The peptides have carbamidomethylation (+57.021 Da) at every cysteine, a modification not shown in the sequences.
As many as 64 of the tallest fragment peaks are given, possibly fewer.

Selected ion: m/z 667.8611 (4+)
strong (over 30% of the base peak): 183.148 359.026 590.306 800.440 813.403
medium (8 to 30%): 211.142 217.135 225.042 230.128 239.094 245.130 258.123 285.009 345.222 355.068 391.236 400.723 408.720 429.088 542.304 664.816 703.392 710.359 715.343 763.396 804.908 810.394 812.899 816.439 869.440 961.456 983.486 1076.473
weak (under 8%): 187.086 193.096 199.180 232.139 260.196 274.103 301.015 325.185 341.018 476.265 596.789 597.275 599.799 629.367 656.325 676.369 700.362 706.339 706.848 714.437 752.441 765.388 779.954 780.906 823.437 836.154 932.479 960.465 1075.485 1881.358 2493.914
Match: IPPYGTALLM(+15.99)THETLTIPINMIGR, 90%
PTMs: oxidation on M10 | Formula: C120H198N30O34S2 | Bonds covered: 8 of 23 | From protein: Putative dCTP deaminase (NITMOv2_3786, A0A0K2GHR9) | Residues: 63-86 | Species: Nitrospira moscoviensis | Observed mass: 2667.415 Da | Residues the ladder does not order: I1-P2, P3-A7, L8-I17, G23-R24
Peak annotations:
183.148  a2
211.142  b2
232.139  y2
325.185  PIN internal
345.222  y3
400.723  y7^2+
476.265  y4
590.306  y5
700.362  b7
703.392  y6
800.440  y7
869.440  b16-H2O^2+
Probable second peptide in the scan: MLDASSTFYGYSADVMLK, charge 3, m/z 666.97; its peaks: b2 245.130, y2 260.196, y3 391.236, y6 676.369, y7 763.396, y9 983.486

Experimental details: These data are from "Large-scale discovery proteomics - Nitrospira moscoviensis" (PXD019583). The sample derives from Nitrospira moscoviensis. The sample: run type: fraction series; strain: M-1; genome: NZ_CP011801.1; material: cells; medium: NOB mineral salts medium with nitrite; setting: membrane bioreactor, steady state; extract: soluble protein fraction, high pH reversed-phase fractionated; fraction: high pH fraction 8. Digestion protease: trypsin. Which instrument? Q Exactive.